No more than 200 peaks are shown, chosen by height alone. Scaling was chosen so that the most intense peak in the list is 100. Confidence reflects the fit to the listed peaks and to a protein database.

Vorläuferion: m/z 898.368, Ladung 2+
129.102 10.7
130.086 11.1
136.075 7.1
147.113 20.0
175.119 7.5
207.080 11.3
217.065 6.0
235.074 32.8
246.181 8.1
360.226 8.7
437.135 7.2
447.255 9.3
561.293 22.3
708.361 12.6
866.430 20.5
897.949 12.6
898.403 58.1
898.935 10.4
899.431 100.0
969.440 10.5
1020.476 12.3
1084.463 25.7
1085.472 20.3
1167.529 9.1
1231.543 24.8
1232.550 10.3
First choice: M(+15.99)SSDQFDNM(+15.99)FNSNVK
ID confidence: confident
Theoretical neutral mass: 1794.7189 Da
Matched intensity: 54%
Cleavages seen: 11 of 14
Observed mass: 1794.721 Da
Residues the ladder does not order: M1-S2, S3-D4, N8-M9
Assigned peaks: 147.113 is y1 +K, 246.181 is y2 +V, 360.226 is y3 +N, 447.255 is y4 +S, 561.293 is y5 +N, 708.361 is y6 +F, 969.440 is y8 +NM(+15.99), 1084.463 is y9 +D, 1231.543 is y10 +F, 235.074 is b2 +M(+15.99)S, 437.135 is b4 +SD, 129.102 is y1-H2O, 130.086 is y1-NH3, 1020.476 is y9-CH4SO, 217.065 is b2-H2O, 207.080 is a2, 1085.472 is y9 13C, 1232.550 is y10 13C

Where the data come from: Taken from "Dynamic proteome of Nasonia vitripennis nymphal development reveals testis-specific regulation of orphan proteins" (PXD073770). The sample analysed here came from Nasonia vitripennis. Digestion was done with trypsin. Acquisition was done on Q Exactive HF.